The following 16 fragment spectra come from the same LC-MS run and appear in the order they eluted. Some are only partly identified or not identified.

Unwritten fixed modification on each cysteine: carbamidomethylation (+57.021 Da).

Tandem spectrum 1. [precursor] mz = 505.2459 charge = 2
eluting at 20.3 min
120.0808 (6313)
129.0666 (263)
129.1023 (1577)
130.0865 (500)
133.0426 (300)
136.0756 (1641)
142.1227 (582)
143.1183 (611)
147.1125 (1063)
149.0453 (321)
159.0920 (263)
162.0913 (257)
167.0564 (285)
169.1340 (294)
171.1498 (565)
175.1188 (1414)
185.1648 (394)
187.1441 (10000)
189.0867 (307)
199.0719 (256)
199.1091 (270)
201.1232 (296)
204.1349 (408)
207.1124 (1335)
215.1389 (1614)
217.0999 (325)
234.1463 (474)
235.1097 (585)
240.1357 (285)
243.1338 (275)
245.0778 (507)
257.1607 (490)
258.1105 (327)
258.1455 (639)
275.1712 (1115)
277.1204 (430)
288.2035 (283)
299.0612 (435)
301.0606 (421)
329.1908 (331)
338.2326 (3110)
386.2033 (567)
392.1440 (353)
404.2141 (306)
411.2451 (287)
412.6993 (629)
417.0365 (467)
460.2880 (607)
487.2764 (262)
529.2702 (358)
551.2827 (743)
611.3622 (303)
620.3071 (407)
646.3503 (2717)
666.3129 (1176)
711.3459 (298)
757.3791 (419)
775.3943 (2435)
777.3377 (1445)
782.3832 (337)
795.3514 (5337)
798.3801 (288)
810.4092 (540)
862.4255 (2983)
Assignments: 147.1125 (y1) | 275.1712 (y2) | 404.2141 (y3) | 551.2827 (y4) | 666.3129 (y5) | 795.3514 (y6) | 215.1389 (b2) | 129.1023 (y1-H2O) | 130.0865 (y1-NH3) | 257.1607 (y2-H2O) | 258.1455 (y2-NH3) | 386.2033 (y3-H2O) | 777.3377 (y6-H2O) | 187.1441 (a2) | 243.1338 (internal-IE) | 245.0778 (internal-ED) | 258.1105 (internal-Q[Deamidated]Q) | 277.1204 (internal-FQ[Deamidated]) | 392.1440 (internal-EDF) | 120.0808 (immonium F)
Suggested sequence: TIEDFQ[Deamidated]QK
Reliability: almost certain, 99%
Alternative assignments: n/a
PTMs: deamidation on Q6 | Calculated monoisotopic mass: 1008.4764 Da | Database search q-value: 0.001 | Source protein: Keratin, type I cuticular Ha6 (KRT36, O76013) | Neutral mass: 1008.477 Da | Residues the ladder does not order: T1-I2

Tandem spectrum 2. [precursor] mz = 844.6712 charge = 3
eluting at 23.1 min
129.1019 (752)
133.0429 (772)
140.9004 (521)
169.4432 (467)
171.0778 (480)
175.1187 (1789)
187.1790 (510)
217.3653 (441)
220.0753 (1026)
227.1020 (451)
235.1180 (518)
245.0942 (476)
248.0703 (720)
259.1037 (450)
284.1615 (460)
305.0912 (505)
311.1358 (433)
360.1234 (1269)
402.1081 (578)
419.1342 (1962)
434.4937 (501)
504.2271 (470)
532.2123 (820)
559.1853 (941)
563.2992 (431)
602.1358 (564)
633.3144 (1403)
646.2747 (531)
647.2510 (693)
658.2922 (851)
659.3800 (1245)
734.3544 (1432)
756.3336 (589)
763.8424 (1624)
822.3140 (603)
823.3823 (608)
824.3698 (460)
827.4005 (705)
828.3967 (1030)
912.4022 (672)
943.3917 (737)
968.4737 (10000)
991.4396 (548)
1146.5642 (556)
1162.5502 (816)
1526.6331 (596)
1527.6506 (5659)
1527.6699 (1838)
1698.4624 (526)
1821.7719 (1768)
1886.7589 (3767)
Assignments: 175.1187 (y1) | 633.3144 (y5) | 734.3544 (y6) | 968.4737 (y8) | 1526.6331 (y13) | 763.8424 (y13(2+)) | 943.3917 (y16(2+)) | 248.0703 (b2) | 305.0912 (b3) | 419.1342 (b4) | 532.2123 (b5) | 647.2510 (b6) | 1821.7719 (y16-CH4SO) | 402.1081 (b4-NH3) | 133.0429 (a1) | 220.0753 (a2) | 504.2271 (a5) | 235.1180 (internal-PH) | 245.0942 (internal-PM[Oxidation]) | 259.1037 (internal-SGN) | 360.1234 (internal-DPM[Oxidation]) | 559.1853 (internal-PDACD)
Suggested sequence: CSGNIDPM[Oxidation]DPDACDPHTGQCLR
Reliability: about even, 60%
Alternative assignments: CSGNIDP[Oxidation]MDPDACDPHTGQCLR (less likely, 20%); CSGNIDPMDP[Oxidation]DACDPHTGQCLR (less likely, 5%)
The fragments leave the site open.
Source protein: Laminin subunit beta-2 (LAMB2, P55268) | Neutral mass: 2530.992 Da

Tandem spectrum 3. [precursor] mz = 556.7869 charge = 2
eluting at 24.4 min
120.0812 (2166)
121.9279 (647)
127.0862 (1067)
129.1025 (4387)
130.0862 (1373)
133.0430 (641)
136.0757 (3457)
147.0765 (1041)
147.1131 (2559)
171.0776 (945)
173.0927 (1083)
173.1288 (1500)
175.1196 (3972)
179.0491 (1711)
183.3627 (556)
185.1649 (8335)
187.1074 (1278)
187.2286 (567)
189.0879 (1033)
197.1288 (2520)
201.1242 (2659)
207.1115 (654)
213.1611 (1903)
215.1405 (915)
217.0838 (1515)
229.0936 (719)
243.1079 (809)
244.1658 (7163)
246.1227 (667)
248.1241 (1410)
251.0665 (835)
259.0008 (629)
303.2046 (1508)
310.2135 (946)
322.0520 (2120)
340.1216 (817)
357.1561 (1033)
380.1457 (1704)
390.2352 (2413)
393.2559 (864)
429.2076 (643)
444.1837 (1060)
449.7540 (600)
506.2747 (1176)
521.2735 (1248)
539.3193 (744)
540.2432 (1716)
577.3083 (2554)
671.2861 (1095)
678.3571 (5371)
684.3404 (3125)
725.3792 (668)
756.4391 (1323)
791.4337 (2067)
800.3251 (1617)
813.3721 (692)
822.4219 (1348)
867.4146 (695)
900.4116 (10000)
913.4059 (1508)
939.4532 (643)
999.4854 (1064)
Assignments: 147.1131 (y1) | 303.2046 (y2) | 390.2352 (y3) | 521.2735 (y4) | 684.3404 (y5) | 813.3721 (y6) | 900.4116 (y7) | 999.4854 (y8) | 213.1611 (b2) | 129.1025 (y1-H2O) | 130.0862 (y1-NH3) | 185.1649 (a2) | 380.1457 (internal-SEY) | 136.0757 (immonium Y)
Suggested sequence: LVSEYMSK[Formyl]K
Reliability: highly likely, 90%
Alternative assignments: n/a
PTMs: formylation on K8 | Calculated monoisotopic mass: 1111.5583 Da | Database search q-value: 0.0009 | Source protein: Alcohol dehydrogenase class-3 (ADH5, P11766) | Neutral mass: 1111.559 Da | Residues the ladder does not order: none

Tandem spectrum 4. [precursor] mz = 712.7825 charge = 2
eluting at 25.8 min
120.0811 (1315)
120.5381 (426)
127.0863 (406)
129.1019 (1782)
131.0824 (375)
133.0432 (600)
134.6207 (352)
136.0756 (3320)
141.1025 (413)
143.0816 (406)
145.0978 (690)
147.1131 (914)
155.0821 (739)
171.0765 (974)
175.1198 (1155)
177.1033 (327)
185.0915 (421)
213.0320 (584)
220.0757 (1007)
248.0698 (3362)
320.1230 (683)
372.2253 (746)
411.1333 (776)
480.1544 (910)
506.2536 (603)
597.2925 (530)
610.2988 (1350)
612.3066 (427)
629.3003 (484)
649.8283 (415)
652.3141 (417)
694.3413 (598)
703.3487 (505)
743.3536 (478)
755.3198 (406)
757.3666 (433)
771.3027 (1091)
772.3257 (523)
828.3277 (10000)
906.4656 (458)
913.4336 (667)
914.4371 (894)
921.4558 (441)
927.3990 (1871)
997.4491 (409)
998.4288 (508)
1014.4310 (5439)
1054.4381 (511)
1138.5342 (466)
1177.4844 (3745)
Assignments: -
Suggested sequence: no reliable match
Neutral mass: 1423.550 Da

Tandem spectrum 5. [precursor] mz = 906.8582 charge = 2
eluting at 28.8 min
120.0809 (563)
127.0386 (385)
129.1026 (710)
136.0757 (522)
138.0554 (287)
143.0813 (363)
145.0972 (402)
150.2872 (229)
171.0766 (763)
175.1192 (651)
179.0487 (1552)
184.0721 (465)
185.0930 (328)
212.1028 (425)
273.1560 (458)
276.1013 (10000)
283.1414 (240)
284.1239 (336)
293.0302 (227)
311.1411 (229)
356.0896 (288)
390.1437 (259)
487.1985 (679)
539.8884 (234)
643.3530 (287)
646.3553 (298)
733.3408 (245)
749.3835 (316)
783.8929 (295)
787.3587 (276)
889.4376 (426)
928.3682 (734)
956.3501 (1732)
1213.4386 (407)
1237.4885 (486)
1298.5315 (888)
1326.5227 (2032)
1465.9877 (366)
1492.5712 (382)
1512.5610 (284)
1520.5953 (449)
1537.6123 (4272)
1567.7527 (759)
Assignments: 179.0487 (y1) | 276.1013 (y2) | 390.1437 (y3) | 487.1985 (y4) | 1512.5610 (y13) | 956.3501 (b10) | 1213.4386 (b12) | 1326.5227 (b13) | 1537.6123 (b15) | 184.0721 (b3-H2O) | 283.1414 (b4-H2O) | 1520.5953 (b15-NH3) | 1298.5315 (a13) | 212.1028 (internal-PN)
Suggested sequence: GSGVGECGDHPCLPNPC
Reliability: highly likely, 90%
Alternative assignments: n/a
PTMs: only the fixed ones | Calculated monoisotopic mass: 1811.7025 Da | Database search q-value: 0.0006 | Source protein: Agrin (AGRN, O00468) | Neutral mass: 1811.702 Da | Specificity: one end was not made by the enzyme | Residues the ladder does not order: G1-V4, G5-H10, P11-C12

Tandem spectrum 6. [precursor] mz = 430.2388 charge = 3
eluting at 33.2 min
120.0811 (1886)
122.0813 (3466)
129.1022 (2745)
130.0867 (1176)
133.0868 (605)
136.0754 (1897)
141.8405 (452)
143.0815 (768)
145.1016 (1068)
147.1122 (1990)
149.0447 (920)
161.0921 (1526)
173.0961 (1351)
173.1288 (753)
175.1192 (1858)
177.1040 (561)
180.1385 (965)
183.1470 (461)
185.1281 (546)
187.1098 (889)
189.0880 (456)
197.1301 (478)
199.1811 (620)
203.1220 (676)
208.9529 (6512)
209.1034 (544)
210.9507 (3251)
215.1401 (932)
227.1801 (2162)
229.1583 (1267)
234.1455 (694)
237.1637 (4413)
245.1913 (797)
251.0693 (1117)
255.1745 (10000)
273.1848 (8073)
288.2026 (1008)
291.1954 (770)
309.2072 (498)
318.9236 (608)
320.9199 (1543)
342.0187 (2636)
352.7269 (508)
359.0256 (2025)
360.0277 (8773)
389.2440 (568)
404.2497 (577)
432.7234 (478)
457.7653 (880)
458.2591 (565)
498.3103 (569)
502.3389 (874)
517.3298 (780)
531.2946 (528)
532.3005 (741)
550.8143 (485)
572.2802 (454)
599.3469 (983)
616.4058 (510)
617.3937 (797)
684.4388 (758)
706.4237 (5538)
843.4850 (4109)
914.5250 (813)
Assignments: 175.1192 (y1) | 389.2440 (y3) | 502.3389 (y4) | 706.4237 (y6) | 843.4850 (y7) | 914.5250 (y8) | 457.7653 (y8(2+)) | 550.8143 (y10(2+)) | 189.0880 (b2) | 161.0921 (a2) | 120.0811 (immonium F)
Suggested sequence: TSSVAHGFLITR
Reliability: almost certain, 99%
Alternative assignments: n/a
PTMs: none | Calculated monoisotopic mass: 1287.6935 Da | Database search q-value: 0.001 | Source protein: Collagen alpha-5(IV) chain (COL4A5, P29400) | Neutral mass: 1287.695 Da | Specificity: one end was not made by the enzyme | Residues the ladder does not order: T1-S2, S3-V4, G7-F8, I10-T11

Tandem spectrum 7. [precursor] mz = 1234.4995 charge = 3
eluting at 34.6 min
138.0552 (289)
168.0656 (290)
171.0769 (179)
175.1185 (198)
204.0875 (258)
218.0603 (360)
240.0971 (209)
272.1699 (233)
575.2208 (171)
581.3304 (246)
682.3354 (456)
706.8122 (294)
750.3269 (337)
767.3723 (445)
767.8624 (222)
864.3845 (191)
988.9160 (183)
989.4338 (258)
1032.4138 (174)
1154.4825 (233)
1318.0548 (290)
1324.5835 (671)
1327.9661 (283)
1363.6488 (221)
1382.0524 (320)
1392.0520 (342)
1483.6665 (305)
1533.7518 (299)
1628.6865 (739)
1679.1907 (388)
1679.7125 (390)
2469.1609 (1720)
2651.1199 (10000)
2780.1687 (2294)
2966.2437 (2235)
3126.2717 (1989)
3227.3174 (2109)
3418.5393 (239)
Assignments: 175.1185 (y1) | 272.1699 (y2) | 706.8122 (y11(2+)) | 750.3269 (y12(2+)) | 1628.6865 (y13) | 864.3845 (y14(2+)) | 989.4338 (y16(2+)) | 218.0603 (b2) | 575.2208 (b5) | 1318.0548 (y22-NH3(2+)) | 1382.0524 (y23-H2O(2+))
Suggested sequence: GCQQTCWEPTSCQTSYVESSPCQ[Deamidated]TSCYRPR
Reliability: about even, 40%
Alternative assignments: something unlisted (about even, 60%)
Neutral mass: 3700.477 Da

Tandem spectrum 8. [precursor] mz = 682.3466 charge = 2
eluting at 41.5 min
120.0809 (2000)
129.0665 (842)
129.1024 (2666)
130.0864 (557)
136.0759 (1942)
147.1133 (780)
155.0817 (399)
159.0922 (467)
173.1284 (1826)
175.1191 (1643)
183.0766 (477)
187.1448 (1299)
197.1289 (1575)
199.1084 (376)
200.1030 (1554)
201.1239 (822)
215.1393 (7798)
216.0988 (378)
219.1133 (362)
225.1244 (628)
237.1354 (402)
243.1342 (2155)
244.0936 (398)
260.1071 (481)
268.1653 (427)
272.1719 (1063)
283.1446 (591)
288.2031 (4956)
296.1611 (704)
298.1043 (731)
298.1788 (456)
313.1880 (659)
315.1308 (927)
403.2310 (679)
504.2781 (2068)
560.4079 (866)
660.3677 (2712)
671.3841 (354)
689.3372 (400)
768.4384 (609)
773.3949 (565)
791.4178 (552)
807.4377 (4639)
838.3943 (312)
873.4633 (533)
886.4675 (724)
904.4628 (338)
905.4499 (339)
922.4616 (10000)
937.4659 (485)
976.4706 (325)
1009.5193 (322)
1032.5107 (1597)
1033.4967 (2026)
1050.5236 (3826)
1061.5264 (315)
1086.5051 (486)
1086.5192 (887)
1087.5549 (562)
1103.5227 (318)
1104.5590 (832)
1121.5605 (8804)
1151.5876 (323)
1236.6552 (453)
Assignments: 175.1191 (y1) | 288.2031 (y2) | 403.2310 (y3) | 504.2781 (y4) | 660.3677 (y5) | 807.4377 (y6) | 922.4616 (y7) | 1050.5236 (y8) | 1121.5605 (y9) | 243.1342 (b2) | 1032.5107 (y8-H2O) | 1033.4967 (y8-NH3) | 225.1244 (b2-H2O) | 296.1611 (b3-H2O) | 215.1393 (a2) | 200.1030 (internal-AQ) | 216.0988 (internal-QD-CO) | 244.0936 (internal-QD) | 313.1880 (internal-IAQ) | 315.1308 (internal-AQD) | 120.0809 (immonium F)
Suggested sequence: EIAQDFK[Formyl]TDLR
Reliability: highly likely, 90%
Alternative assignments: n/a
PTMs: formylation on K7 | Calculated monoisotopic mass: 1362.6779 Da | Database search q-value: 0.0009 | Neutral mass: 1362.679 Da | Residues the ladder does not order: E1-I2

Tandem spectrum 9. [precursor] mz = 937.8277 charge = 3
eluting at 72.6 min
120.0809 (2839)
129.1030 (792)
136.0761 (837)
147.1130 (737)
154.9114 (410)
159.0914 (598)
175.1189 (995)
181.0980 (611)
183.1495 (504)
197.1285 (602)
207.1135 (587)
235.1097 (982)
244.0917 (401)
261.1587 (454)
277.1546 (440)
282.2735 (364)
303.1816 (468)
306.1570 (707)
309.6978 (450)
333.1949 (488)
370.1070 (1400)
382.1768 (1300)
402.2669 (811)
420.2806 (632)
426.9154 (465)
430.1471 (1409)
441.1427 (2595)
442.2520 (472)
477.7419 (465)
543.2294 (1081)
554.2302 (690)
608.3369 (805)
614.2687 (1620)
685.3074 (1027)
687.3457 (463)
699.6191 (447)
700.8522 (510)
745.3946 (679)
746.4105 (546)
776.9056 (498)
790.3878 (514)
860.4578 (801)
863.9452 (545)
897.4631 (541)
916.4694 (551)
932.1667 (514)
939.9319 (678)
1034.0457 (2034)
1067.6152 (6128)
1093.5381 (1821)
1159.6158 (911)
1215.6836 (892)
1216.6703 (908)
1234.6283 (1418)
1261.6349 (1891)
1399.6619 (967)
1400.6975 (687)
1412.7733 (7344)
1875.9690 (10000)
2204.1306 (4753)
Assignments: -
Suggested sequence: no confident match
Neutral mass: 2810.461 Da

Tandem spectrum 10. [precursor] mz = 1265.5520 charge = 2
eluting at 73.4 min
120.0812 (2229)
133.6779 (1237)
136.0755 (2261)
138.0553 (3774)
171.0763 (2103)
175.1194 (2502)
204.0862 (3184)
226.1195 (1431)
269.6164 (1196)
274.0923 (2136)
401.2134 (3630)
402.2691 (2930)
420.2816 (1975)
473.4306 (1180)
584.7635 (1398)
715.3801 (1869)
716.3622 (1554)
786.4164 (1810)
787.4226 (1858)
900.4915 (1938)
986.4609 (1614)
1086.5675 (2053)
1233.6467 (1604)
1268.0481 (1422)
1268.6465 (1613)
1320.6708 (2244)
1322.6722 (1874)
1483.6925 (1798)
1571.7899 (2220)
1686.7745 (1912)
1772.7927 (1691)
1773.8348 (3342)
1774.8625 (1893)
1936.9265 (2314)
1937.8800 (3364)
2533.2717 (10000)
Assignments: 175.1194 (y1) | 401.2134 (y3) | 716.3622 (y6) | 900.4915 (y8) | 1086.5675 (y9) | 1233.6467 (y10) | 1320.6708 (y11) | 1483.6925 (y12) | 120.0812 (immonium F) | 136.0755 (immonium Y)
Suggested sequence: GTCNYYSNSYSFWLASLN[Deamidated]PER
Reliability: about even, 40%
Alternative assignments: something unlisted (about even, 60%)
Neutral mass: 2529.089 Da

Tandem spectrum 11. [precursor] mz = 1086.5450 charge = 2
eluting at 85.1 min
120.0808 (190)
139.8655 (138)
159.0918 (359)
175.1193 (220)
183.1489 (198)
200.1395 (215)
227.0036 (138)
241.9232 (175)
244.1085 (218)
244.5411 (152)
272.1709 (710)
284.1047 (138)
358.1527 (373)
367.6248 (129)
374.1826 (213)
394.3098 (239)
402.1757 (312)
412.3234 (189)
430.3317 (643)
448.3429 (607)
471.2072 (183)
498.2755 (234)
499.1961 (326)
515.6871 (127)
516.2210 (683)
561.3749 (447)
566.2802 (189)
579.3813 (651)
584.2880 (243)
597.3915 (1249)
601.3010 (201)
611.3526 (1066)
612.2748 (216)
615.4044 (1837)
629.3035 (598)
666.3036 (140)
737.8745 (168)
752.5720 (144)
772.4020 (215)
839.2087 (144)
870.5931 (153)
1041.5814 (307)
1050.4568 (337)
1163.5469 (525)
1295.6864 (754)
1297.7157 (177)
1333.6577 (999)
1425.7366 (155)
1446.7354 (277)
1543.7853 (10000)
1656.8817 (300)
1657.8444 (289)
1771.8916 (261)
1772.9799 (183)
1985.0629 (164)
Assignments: -
Suggested sequence: none found
Neutral mass: 2171.075 Da

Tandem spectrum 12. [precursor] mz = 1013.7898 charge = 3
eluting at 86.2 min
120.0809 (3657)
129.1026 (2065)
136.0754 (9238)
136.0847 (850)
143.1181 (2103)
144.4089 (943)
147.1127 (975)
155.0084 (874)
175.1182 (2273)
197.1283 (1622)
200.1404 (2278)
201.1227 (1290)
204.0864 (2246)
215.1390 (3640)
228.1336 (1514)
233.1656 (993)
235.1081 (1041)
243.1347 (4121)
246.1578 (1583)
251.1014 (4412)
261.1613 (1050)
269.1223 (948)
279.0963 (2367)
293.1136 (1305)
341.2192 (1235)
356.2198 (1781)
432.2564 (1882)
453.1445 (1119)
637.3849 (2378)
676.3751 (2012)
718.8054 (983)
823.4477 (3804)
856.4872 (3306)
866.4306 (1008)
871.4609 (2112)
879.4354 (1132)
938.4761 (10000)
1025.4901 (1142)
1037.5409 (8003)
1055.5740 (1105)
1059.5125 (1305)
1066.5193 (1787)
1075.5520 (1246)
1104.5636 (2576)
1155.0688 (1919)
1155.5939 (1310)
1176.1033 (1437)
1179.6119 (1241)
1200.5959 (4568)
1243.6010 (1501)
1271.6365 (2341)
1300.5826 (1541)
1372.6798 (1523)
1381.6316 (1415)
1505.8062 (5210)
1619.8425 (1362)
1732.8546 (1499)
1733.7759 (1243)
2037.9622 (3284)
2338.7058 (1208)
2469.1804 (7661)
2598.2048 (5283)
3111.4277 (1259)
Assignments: 175.1182 (y1) | 246.1578 (y2) | 432.2564 (y4) | 676.3751 (y6) | 823.4477 (y7) | 938.4761 (y8) | 1037.5409 (y9) | 1200.5959 (y10) | 1271.6365 (y11) | 1372.6798 (y12) | 2037.9622 (y17) | 1155.0688 (y20(2+)) | 2469.1804 (y21) | 2598.2048 (y22) | 279.0963 (b2) | 718.8054 (b11(2+)) | 251.1014 (a2) | 201.1227 (internal-IS) | 235.1081 (internal-AY) | 293.1136 (internal-YE) | 453.1445 (internal-YEC) | 120.0809 (immonium F) | 136.0754 (immonium Y)
Suggested sequence: DYYECTGIYK[Methyl]EACTAYVDFMISVAR
Reliability: more likely than not, 65%
Alternative assignments: DYYECTGIYKE[Methyl]ACTAYVDFMISVAR (less likely, 20%); something unlisted (less likely, 15%)
The fragments leave the site open.
Source protein: Neprilysin (MME, P08473) | Neutral mass: 3038.348 Da

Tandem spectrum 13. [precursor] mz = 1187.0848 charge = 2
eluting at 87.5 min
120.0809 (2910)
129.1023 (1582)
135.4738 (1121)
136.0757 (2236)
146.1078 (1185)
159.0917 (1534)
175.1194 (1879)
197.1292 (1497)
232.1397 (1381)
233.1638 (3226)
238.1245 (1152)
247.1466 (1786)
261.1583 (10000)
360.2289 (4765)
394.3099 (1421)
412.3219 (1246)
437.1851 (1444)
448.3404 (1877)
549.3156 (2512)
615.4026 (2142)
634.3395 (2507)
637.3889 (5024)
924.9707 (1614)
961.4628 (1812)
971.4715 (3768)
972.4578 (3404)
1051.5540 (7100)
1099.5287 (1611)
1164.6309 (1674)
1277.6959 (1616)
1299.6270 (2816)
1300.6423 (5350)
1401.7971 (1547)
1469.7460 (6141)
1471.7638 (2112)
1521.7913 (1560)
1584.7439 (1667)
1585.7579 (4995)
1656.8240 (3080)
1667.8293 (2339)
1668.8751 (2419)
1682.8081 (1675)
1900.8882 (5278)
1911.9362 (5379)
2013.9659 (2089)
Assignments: -
Suggested sequence: no confident match
Neutral mass: 2372.155 Da

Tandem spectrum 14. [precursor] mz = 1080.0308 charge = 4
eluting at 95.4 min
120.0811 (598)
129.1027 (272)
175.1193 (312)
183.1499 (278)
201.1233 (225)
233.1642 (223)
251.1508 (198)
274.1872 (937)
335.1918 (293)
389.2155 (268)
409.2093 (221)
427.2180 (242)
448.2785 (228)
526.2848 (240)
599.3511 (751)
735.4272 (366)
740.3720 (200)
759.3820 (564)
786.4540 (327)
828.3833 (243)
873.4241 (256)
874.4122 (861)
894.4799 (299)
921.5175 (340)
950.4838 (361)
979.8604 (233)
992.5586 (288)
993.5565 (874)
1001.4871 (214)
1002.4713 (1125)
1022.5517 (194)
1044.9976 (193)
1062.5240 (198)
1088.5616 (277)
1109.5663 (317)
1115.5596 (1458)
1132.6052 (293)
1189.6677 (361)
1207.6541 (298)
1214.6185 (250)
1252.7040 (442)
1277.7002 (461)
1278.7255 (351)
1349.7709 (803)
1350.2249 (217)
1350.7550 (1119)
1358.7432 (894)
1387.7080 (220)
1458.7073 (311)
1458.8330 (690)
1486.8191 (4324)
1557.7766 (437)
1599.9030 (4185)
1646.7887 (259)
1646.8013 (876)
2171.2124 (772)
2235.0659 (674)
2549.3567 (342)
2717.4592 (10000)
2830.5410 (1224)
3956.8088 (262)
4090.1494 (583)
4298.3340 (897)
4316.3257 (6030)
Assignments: 175.1193 (y1) | 274.1872 (y2) | 389.2155 (y3) | 599.3511 (y5) | 759.3820 (y6) | 874.4122 (y7) | 1002.4713 (y8) | 1115.5596 (y9) | 1214.6185 (y10) | 1458.7073 (y12) | 1557.7766 (y13) | 1088.5616 (b9) | 1646.8013 (b14) | 2235.0659 (b19) | 1044.9976 (b18-H2O(2+)) | 233.1642 (a2) | 120.0811 (immonium F)
Suggested sequence: FLGPEIFFHPEFANPDFTQPISEVVDEVIQN[Deamidated]CPIDVR
Reliability: more likely than not, 75%
Alternative assignments: FLGPEIFFHPEFANPDFTQPISEVVDEVIQ[Deamidated]NCPIDVR (less likely, 15%)
The fragments leave the site open.
Source protein: Actin-related protein 3 (ACTR3, P61158) | Neutral mass: 4316.094 Da

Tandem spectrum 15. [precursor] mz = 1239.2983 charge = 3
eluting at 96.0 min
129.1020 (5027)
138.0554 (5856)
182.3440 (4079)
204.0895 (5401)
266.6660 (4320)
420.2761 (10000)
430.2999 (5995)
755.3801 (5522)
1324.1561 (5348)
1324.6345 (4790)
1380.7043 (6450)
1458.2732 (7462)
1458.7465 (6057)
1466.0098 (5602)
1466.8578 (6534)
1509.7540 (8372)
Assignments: -
Suggested sequence: no peptide assigned
Neutral mass: 3714.873 Da

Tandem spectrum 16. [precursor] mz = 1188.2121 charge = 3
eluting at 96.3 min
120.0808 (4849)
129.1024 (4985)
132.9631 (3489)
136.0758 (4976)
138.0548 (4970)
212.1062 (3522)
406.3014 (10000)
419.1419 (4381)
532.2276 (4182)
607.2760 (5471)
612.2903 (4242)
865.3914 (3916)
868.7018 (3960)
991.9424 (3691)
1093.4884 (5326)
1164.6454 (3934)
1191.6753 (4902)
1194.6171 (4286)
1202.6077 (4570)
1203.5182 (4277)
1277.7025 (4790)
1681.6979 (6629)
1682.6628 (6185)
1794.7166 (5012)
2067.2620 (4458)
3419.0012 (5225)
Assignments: 607.2760 (y5) | 1681.6979 (y14) | 1794.7166 (y15) | 419.1419 (b4) | 532.2276 (b5) | 865.3914 (b8) | 136.0758 (immonium Y)
Suggested sequence: SDSEIIGYALDTLYNIISNEEEEEVEEN[Deamidated]STR
Reliability: about even, 50%
Alternative assignments: something unlisted (about even, 50%)
Neutral mass: 3561.614 Da

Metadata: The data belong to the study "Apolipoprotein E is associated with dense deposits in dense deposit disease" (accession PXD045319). Species sampled: Homo sapiens. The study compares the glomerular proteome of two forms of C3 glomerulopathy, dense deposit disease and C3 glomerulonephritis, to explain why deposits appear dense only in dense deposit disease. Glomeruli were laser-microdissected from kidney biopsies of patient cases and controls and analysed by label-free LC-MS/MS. FFPE kidney sections; glomeruli laser-microdissected, heat-extracted in Tris/zwittergent, reduced (TCEP), alkylated, trypsin/LysC digested; nanoLC C18 80-min gradient, DDA on Orbitrap Exploris 480 or Q Exactive HF. Conditions of this sample: material: laser-microdissected glomeruli (FFPE kidney biopsy). Protein cleavage by trypsin.